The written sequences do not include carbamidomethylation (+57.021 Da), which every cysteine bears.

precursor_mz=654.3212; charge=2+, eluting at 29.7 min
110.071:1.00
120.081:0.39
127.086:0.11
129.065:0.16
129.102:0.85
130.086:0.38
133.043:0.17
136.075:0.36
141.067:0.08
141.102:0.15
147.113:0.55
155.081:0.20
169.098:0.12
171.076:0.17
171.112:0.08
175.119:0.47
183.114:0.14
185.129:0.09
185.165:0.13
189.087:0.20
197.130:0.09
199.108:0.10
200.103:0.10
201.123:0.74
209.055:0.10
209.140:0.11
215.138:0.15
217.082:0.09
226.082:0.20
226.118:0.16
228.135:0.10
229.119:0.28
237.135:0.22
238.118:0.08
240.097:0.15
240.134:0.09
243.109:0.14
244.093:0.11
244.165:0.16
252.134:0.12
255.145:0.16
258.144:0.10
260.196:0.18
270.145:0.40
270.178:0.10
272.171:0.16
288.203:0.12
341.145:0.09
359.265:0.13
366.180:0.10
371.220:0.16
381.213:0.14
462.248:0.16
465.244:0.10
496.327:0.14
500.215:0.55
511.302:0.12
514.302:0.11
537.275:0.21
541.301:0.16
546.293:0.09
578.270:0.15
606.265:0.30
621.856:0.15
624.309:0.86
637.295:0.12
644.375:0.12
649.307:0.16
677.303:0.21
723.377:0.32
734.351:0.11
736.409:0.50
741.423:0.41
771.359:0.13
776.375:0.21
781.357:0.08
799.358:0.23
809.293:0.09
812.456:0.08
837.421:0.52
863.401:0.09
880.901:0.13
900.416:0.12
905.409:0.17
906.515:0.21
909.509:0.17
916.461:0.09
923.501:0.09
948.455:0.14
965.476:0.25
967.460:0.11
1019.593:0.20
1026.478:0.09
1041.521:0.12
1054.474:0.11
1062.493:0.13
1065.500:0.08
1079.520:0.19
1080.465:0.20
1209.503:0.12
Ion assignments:
* 175.119 = y1
* 537.275 = y4
* 624.309 = y5
* 723.377 = y6
* 837.421 = y7
* 965.476 = y8
* 1079.520 = y9
* 229.119 = b2
* 771.359 = b7
* 948.455 = y8-NH3
* 1062.493 = y9-NH3
* 201.123 = a2
* 120.081 = immonium F
Possible identities: {"DLNQNVSSFQR": "secure, 99%"}
Theoretical neutral mass: 1306.6266 Da
Mass error: +1.0 ppm
Matched intensity: 23%
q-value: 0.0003
Protein's organism: Homo sapiens

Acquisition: Species sampled: Homo sapiens. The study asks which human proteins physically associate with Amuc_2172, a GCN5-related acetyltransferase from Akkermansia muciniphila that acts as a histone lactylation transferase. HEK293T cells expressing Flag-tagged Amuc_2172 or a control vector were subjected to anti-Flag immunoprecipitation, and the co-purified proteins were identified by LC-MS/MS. Sample conditions: strain: HEK293T; material: cells; genotype: control vector; treatment: control (empty vector); extract: anti-Flag immunoprecipitation. Cleaved with trypsin. Mass spectrometer: Orbitrap Fusion Lumos. Fragmentation method: HCD.